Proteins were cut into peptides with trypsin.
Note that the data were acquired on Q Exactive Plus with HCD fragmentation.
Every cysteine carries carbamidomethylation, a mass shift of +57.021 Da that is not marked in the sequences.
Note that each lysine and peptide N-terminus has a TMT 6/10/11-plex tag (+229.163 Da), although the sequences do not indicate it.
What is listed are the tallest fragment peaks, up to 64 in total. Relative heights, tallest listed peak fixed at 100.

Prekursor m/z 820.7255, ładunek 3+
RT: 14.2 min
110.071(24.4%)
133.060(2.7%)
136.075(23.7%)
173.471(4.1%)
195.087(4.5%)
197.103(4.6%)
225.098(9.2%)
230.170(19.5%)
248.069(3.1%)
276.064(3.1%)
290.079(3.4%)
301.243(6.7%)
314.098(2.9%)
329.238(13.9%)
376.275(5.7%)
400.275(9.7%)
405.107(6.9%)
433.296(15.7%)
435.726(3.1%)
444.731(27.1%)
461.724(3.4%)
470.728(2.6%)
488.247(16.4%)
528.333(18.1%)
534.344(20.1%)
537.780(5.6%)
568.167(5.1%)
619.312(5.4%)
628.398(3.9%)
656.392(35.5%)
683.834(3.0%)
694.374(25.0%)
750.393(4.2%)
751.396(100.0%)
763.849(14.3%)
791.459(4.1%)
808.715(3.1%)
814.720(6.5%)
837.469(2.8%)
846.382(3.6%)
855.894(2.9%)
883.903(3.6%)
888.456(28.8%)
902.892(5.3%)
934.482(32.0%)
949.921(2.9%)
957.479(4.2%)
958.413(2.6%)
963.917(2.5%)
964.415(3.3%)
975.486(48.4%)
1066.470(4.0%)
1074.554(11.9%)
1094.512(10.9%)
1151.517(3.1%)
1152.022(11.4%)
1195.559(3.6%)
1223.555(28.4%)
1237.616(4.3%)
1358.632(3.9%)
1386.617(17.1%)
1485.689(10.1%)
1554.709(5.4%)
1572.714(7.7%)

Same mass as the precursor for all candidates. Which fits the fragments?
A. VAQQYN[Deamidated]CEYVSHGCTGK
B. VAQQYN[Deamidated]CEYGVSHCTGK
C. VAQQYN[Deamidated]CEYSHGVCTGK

Option A. Compare the matched b and y ions: 29 for A, 22 for B and 22 for C.

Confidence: 99%
Marked peaks: {"110.07": "immonium H", "136.08": "immonium Y", "195.09": "internal-HG", "197.10": "internal-SH-CO", "225.10": "internal-SH", "230.17": "tag ion", "248.07": "internal-N[Deamidated]C-CO", "276.06": "internal-N[Deamidated]C", "290.08": "internal-CE", "301.24": "a_1", "329.24": "b_1", "376.28": "y_1", "400.28": "b_2", "405.11": "internal-N[Deamidated]CE", "433.30": "y_2", "435.73": "y_6-H2O++", "444.73": "y_6++", "488.25": "y_7++", "528.33": "b_3", "534.34": "y_3", "537.78": "y_8++", "568.17": "internal-YN[Deamidated]CE", "619.31": "y_9++", "628.40": "a_4", "656.39": "b_4", "683.83": "y_10++", "694.37": "y_4", "751.40": "y_5", "763.85": "y_11++", "814.72": "precursor-H2O+++", "846.38": "b_12-H2O++", "883.90": "b_13++", "888.46": "y_6", "902.89": "y_13++", "934.48": "b_6", "957.48": "y_7-H2O", "958.41": "y_14-NH3++", "963.92": "b_14++", "964.42": "b_14++ M+1", "975.49": "y_7", "1066.47": "y_16++", "1074.55": "y_8", "1094.51": "b_7", "1195.56": "a_8", "1223.56": "b_8", "1237.62": "y_9", "1386.62": "b_9", "1485.69": "b_10", "1554.71": "b_11-H2O", "1572.71": "b_11"}